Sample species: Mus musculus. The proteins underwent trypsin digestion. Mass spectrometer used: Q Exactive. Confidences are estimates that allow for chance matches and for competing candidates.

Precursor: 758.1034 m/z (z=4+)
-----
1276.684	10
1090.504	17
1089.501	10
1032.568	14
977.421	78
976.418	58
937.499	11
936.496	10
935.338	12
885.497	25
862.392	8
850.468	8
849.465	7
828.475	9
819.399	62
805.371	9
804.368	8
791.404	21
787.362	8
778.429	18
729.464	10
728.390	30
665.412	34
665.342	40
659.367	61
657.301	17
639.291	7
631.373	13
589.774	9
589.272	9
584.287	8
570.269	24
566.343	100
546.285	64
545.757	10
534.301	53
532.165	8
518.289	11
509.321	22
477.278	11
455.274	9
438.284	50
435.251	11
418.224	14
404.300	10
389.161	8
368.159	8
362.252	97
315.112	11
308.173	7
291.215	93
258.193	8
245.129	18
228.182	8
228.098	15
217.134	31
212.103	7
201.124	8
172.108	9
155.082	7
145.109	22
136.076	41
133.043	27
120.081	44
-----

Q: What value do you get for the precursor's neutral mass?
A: The neutral mass is 3028.384 Da, from (m/z − 1.00728) × 4.

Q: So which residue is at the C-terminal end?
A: Lysine [K].

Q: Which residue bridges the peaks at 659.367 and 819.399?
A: The spacing comes out at 160.032. That corresponds to cysteine (C) with carbamidomethylation, residue mass 160.031.

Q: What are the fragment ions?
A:
mz,ion
120.081,F immonium
133.043,C(cam) immonium
136.076,Y immonium
145.109,cleaved tag
155.082,PG internal
217.134,PF-CO internal
245.129,PF internal
258.193,b1
291.215,y1
315.112,C[+57.0215]PG internal
368.159,FGY internal
418.224,b2
438.284,y2
509.321,y3
518.289,a3
532.165,PGC[+57.0215]GC[+57.0215] internal
546.285,b3
566.343,y4
631.373,a4
659.367,b4
665.412,y5
791.404,a5
819.399,b5
828.475,y6
885.497,y7
1032.568,y8
1276.684,y10

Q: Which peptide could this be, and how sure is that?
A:
  [+144.1021]-LC[+57.0215]QLC[+57.0215]PGC[+57.0215]GC[+57.0215]SSTQPFFGYVGAFK[+144.1021] [99%]

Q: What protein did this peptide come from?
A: Serotransferrin (Tf, Q921I1), residues 189 to 212 (not unique: other genes encoding it, 1).